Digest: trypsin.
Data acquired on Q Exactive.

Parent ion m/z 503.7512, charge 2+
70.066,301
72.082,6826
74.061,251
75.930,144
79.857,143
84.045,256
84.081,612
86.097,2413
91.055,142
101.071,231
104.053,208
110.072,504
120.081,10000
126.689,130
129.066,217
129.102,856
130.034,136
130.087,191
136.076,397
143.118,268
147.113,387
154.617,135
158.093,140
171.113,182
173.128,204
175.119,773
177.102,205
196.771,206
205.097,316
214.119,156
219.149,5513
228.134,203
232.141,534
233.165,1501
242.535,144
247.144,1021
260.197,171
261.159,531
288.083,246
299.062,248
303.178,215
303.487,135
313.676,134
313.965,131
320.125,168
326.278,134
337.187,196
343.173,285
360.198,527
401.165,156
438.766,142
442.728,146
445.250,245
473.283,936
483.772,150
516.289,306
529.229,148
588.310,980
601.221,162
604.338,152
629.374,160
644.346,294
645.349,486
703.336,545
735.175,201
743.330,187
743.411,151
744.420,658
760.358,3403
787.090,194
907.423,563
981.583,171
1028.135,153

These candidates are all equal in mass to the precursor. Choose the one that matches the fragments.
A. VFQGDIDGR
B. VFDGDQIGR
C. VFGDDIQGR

Candidate C, VFGDDIQGR. Looking at matched b and y ions, we get 5 for A, 7 for B and 9 for C.

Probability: 99%
Ion assignments:
mz,ion
72.082,imm(V)
84.045,imm(Q-NH3)
86.097,imm(L/I)
101.071,imm(Q)
120.081,imm(F)
158.093,y1-NH3
175.119,y1
177.102,internal FG-CO
205.097,internal FG
219.149,a2
232.141,y2
247.144,b2
288.083,internal GDD
320.125,internal FGD
343.173,y3-NH3
360.198,y3
401.165,internal GDDI
473.283,y4
588.310,y5
703.336,y6
743.330,y7-NH3
760.358,y7
907.423,y8